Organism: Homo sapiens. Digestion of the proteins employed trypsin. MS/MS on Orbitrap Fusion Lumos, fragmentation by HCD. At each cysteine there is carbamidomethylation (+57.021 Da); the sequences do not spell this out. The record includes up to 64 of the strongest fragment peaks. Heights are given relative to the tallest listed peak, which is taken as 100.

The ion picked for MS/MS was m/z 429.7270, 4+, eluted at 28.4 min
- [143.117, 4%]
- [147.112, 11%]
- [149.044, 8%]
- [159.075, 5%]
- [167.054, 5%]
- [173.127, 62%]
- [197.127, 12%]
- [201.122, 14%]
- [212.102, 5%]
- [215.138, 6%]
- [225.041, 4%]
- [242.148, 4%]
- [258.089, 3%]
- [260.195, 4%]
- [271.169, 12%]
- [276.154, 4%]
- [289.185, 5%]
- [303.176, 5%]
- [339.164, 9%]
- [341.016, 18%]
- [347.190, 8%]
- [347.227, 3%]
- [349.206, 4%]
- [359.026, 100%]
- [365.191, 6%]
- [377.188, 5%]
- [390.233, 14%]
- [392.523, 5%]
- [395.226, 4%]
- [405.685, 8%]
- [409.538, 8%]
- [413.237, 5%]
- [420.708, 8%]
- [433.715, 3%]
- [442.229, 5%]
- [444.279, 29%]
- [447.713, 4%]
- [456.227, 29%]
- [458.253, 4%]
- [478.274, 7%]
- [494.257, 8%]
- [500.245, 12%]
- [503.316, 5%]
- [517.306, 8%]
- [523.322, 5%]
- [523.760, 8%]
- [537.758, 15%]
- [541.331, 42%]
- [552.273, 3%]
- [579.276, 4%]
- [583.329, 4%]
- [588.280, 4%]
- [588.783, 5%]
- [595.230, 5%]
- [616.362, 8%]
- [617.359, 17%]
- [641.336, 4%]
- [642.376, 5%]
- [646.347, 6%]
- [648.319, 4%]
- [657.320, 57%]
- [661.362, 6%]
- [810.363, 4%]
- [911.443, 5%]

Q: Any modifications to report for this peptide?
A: No modifications to list.

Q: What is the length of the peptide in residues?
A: 15 amino acid residues.

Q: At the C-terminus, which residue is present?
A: K = lysine.

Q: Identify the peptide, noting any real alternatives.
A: {"SKRPNPCAYTPPSLK": 0.99}

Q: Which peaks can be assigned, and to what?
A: y1 (147.112), y2 (260.195), y3 (347.227), y4 (444.279), y5 (541.331), y5^2 (271.169), y6 (642.376), b5 (583.329), b7^2 (420.708), b8 (911.443), b8^2 (456.227), b9^2 (537.758), b10^2 (588.280), b10^3 (392.523), y5-18 (523.322), b8-17^2 (447.713), b10-18^2 (579.276), internal PPSL (395.226), b10^2+i (588.783)
Further peaks fit a co-eluting peptide: VHQLYETIQR/3 at m/z 429.57, with y2 (303.176), b3 (365.191), b4 (478.274), y4 (517.306), b5 (641.336), y5 (646.347)